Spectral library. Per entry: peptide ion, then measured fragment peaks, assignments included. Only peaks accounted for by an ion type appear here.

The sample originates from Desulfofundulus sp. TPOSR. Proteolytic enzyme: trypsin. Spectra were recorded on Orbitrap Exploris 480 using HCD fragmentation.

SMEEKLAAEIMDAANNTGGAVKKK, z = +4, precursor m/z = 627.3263
102.055:0.16 (Imm-E);104.053:0.29 (Imm-M);129.103:0.42 (y1-18);143.082:0.45 (internal AA);147.114:0.16 (y1);187.072:0.09 (internal DA);
191.086:0.39 (a2);215.141:0.09 (internal EI-28);219.081:0.20 (b2);243.136:0.09 (internal EI);247.075:0.08 (internal MD);258.109:0.08 (internal DAA);
275.209:0.08 (y2);508.800:0.10 (y10^2);544.314:0.21 (y11^2);571.317:0.15 (y12-17^2);579.836:0.30 (y12^2);637.350:1.00 (y13^2);
687.456:0.22 (y7);693.859:0.07 (y14-18^2);694.360:0.15 (y14-17^2);702.867:0.64 (y14^2);759.411:0.16 (y15^2);759.913:0.20 (y15^2+i);
763.397:0.09 (y22^3);789.381:0.12 (b7);860.434:0.11 (b8);902.558:0.11 (y9);989.465:0.48 (b9);1016.591:0.15 (y10);
1102.552:0.16 (b10)
Conf.: 99%

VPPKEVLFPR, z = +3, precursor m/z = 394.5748
120.082:0.10 (Imm-F);136.590:0.02 (y2^2);169.134:0.25 (a2);175.119:0.08 (y1);195.114:0.02 (internal PP);197.129:0.13 (b2);
210.125:0.03 (y3^2);226.156:0.20 (internal PK);255.146:0.08 (y2-17);272.173:0.36 (y2);276.165:0.03 (b5^2);323.210:0.03 (internal PPK);
337.189:0.02 (internal PKE-18);355.199:0.09 (internal PKE);361.551:0.24 (y9^3);419.242:0.42 (y3);436.259:0.05 (y7-17^2);444.771:0.18 (y7^2);
452.256:0.04 (internal PPKE);454.269:0.04 (internal PKEV);484.292:0.04 (y8-18^2);493.297:0.75 (y8^2);523.324:0.06 (a5);532.327:0.34 (y4);
532.818:0.02 (y9-18^2);541.824:1.00 (y9^2);551.324:0.08 (b5);567.352:0.04 (internal PKEVL);631.395:0.25 (y5);650.396:0.03 (b6);
664.404:0.06 (internal PPKEVL);742.429:0.02 (y6-18);760.439:0.63 (y6);763.479:0.02 (b7);888.536:0.19 (y7);985.586:0.16 (y8)
Conf.: 99%

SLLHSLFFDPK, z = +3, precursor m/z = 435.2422
101.108:0.02 (Imm-K);110.072:0.11 (Imm-H);120.081:0.54 (Imm-F);129.103:0.12 (y1-18);147.114:0.10 (y1);173.129:0.61 (a2);
201.124:0.08 (b2);223.157:0.04 (internal LH-28);225.100:0.03 (internal HS);226.157:0.13 (y2-18);244.167:1.00 (y2);251.150:0.16 (internal LH);
263.105:0.08 (internal FD);338.183:0.07 (internal LHS);410.174:0.04 (internal FFD);423.271:0.04 (a4);451.269:0.06 (b4);506.264:0.07 (y4);
520.291:0.05 (b5-18);538.303:0.05 (b5);608.843:0.03 (y10^2);633.374:0.11 (b6-18);651.388:0.06 (b6);653.334:0.07 (y5);
766.414:0.02 (y6);798.456:0.08 (b7);853.450:0.14 (y7)
Conf.: 98%

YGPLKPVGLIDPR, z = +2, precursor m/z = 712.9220
136.076:0.02 (Imm-Y);175.120:0.07 (y1);183.151:0.04 (internal PL-28);201.125:0.03 (internal ID-28);211.146:0.03 (internal PL);229.120:0.02 (internal ID);
255.147:0.02 (y2-17);268.167:0.03 (internal GPL);272.173:1.00 (y2);318.147:0.08 (b3);339.242:0.09 (internal PLK);396.263:0.03 (internal GPLK);
403.237:0.14 (a4);431.231:0.06 (b4);559.328:0.05 (b5);595.347:0.05 (internal PVGLID);602.877:0.02 (y11^2);631.393:0.02 (y12^2);
631.892:0.02 (y12^2+i);755.455:0.02 (b7);866.514:0.34 (y8);994.605:0.02 (y9);1153.669:0.29 (b11)
Conf.: 99%

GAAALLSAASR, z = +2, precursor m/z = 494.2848
101.071:0.08 (a2);115.087:0.03 (internal AA-28);129.066:0.17 (b2);143.082:0.04 (internal AA);157.134:0.11 (internal AL-28);175.120:0.06 (y1);
185.129:0.06 (internal AL);199.181:0.03 (internal LL-28);200.104:0.42 (b3);214.120:0.01 (internal AAA);227.177:0.02 (internal LL);243.147:0.11 (a4);
245.127:0.02 (y2-17);256.167:0.06 (internal AAL);262.152:0.03 (y2);271.141:0.32 (b4);316.163:0.02 (y3-17);333.190:0.07 (y3);
343.201:0.02 (internal LSAA);350.211:0.01 (y7-18^2);356.231:0.14 (a5);384.226:0.15 (b5);404.227:0.17 (y4);469.313:0.02 (a6);
473.249:0.02 (y5-18);474.235:0.02 (y5-17);485.282:0.03 (prec-18^2);491.260:0.81 (y5);497.308:0.02 (b6);586.333:0.03 (y6-18);
604.344:1.00 (y6);699.421:0.02 (y7-18);717.429:0.60 (y7);788.467:0.27 (y8);859.506:0.10 (y9);913.518:0.01 (y10-17)
Conf.: 99%

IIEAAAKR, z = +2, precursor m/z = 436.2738
175.120:0.07 (y1);199.181:0.51 (a2);215.141:0.02 (internal IE-28);227.176:0.17 (b2);243.135:0.03 (internal IE);258.667:0.02 (y5^2);
303.215:0.02 (y2);314.184:0.07 (y6-18^2);323.190:0.05 (y6^2);356.222:0.03 (b3);374.250:0.04 (y3);379.731:0.13 (y7^2);
427.260:0.02 (b4);445.290:0.09 (y4);516.328:0.24 (y5);627.360:0.05 (y6-18);628.350:0.04 (y6-17);645.371:1.00 (y6);
758.456:0.18 (y7)
Conf.: 99%